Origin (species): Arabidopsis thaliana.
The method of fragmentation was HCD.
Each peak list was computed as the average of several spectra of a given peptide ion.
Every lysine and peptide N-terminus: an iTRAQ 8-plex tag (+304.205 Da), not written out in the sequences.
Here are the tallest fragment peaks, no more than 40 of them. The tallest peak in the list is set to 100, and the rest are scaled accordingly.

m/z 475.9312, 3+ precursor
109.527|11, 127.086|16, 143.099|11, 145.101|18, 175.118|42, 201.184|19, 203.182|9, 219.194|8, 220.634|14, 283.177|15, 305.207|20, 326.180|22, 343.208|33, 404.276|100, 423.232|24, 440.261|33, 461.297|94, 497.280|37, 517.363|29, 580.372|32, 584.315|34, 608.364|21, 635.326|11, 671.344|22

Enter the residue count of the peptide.
Its length is 11 residues.

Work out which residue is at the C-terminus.
R = arginine.

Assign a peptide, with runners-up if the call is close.
* VGFFSSGPPAR (confidence 99%)

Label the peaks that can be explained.
404.276: b1
461.297: b2
175.118: y1
497.280: y5
584.315: y6
440.261: y4
343.208: y3
580.372: a3
423.232: y4-NH3
671.344: y7
326.180: y3-NH3
608.364: b3
305.207: cleaved tag
220.634: y4++